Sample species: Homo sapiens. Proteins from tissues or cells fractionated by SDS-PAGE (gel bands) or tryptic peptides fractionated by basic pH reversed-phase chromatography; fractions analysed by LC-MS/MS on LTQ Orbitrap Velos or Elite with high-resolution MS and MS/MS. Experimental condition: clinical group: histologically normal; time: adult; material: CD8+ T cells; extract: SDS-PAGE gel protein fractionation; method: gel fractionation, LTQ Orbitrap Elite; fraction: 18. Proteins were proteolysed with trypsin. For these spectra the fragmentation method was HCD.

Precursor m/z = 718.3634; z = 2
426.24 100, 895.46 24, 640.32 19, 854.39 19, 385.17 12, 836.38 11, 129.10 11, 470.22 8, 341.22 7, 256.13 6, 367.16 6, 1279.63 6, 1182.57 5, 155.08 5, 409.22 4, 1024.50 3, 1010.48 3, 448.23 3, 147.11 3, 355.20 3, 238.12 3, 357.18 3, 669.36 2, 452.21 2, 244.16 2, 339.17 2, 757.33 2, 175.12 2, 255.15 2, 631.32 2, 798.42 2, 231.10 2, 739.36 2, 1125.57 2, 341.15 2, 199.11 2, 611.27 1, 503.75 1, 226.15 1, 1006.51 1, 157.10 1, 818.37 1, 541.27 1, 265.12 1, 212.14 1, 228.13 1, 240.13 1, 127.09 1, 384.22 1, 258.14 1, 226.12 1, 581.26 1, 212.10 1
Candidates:
1. GVPGTEPEKDPGPR (very strong)
Calculated mass: 1434.7103 Da | Explained intensity: 77% | Cleavages seen: 8 of 13 | Protein match: Biogenesis of lysosome-related organelles complex 1 subunit 3 (BLOC1S3, Q6QNY0) | Residues: 188-201 | Species: Homo sapiens | Measured neutral mass: 1434.712 Da
Marked peaks:
y4 426.24
b9 895.46
y12++ 640.32
internal PGTE 385.17
a2 129.10
internal PEKD 470.22
internal PGT 256.13
internal DPGP 367.16
y12 1279.63
y11 1182.57
internal PG 155.08
y4-NH3 409.22
y9 1024.50
b10 1010.48
b9++ 448.23
internal PEK 355.20
internal PGT-H2O 238.12
y6 669.36
y1 175.12
y2-NH3 255.15
y7 798.42
internal TE 231.10
internal PGTEPE 611.27
y9-H2O++ 503.75
a3 226.15
b2 157.10
internal EK-H2O 240.13
internal PG-CO 127.09
internal EK 258.14